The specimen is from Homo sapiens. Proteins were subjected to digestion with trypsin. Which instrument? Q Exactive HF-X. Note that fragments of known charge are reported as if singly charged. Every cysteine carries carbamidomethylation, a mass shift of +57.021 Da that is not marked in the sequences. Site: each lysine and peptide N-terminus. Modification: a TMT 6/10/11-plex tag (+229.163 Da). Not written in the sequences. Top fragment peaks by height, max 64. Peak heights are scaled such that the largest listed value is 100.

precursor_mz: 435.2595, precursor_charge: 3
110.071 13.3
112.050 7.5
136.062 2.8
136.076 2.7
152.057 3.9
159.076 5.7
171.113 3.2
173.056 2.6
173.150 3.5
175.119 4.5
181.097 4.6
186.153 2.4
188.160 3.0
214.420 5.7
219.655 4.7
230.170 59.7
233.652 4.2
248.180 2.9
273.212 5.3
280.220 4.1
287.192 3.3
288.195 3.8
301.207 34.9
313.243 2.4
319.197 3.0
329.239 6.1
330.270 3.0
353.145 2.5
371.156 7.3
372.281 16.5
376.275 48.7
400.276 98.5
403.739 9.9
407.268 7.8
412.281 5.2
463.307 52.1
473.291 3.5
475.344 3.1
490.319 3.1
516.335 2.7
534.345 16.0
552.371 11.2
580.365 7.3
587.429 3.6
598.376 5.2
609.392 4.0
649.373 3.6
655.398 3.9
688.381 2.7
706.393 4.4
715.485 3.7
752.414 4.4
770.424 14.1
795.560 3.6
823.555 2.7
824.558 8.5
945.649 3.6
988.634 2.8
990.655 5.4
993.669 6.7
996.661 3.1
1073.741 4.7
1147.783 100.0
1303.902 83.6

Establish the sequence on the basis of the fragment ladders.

Given a precursor m/z of 435.2595 and a charge of 3+, the neutral mass equals 1302.757 Da.

Reading from the C-terminal end, the y series starts at water plus a proton (19.018):
y1 376.275: +357.257 = K(+229.16)
y2 463.307: +87.032 = S
y3 534.345: +71.038 = A
y4 649.373: +115.028 = D
y5 706.393: +57.020 = G
Delta (MH+ - last y): 597.37 = a gap that this step does not resolve

Starting from a proton (1.007), the b series reads from the N-terminus:
b1 301.207: +300.200 = A with the terminal +229.16
b2 400.276: +99.069 = V
b4 598.376: +198.100 = possibly P + T
b5 655.398: +57.022 = G
b6 770.424: +115.026 = D
Gap between the last b ion and the whole peptide (MH+, less water): 515.33 = a gap that this step does not resolve

Result: AV(198.100 Da)GDASK, incomplete where a mass is shown.

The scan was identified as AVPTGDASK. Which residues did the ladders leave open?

198.100 Da is PT, whose residues add up to 198.100.
The whole peptide comes to 1302.755 Da, against 1302.757 measured.

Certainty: high, 99%
Interpreted peaks: 159.076 is int. TG, 173.056 is int. GD, 230.170 is tag ion, 273.212 is a1, 301.207 is b1, 371.156 is int. PTGD, 372.281 is a2, 376.275 is y1, 400.276 is b2, 463.307 is y2, 516.335 is y3-H2O, 534.345 is y3, 580.365 is b4-H2O, 598.376 is b4, 649.373 is y4, 655.398 is b5, 688.381 is y5-H2O, 706.393 is y5, 752.414 is b6-H2O, 770.424 is b6